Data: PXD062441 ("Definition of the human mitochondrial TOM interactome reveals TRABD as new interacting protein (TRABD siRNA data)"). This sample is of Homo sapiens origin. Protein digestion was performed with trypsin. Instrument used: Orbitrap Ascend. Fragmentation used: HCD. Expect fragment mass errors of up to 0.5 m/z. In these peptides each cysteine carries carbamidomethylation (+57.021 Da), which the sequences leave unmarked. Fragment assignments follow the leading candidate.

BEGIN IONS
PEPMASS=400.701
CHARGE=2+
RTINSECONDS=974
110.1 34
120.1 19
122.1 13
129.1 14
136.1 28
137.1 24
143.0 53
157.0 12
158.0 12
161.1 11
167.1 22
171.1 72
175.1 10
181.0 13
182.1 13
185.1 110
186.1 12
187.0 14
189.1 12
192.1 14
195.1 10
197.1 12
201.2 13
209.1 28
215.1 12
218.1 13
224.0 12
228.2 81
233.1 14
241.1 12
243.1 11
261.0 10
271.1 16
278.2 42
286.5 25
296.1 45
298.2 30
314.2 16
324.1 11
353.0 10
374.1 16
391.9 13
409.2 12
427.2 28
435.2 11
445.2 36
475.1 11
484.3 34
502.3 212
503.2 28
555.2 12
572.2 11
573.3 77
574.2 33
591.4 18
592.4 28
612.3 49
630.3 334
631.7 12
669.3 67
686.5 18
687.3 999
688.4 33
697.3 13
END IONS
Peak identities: y1 at 185.1, y3 at 445.2, y4 at 502.3, y5 at 573.3, y6 at 630.3, y7 at 687.3, b2 at 171.1, b3 at 228.2, y1-18 at 167.1, y2-18 at 296.1, y3-18 at 427.2, y4-18 at 484.3, y6-18 at 612.3, y7-18 at 669.3, y4 13C at 503.2, y5 13C at 574.2, y7 13C at 688.4
Interpretation: LGGAGMER[Label:13C(6)15N(4)] [very high]
PTMs: a heavy SILAC label on R8
Theoretical neutral mass: 799.3886 Da
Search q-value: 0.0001
Taxon: Homo sapiens
Stretches of unproven order: M6-E7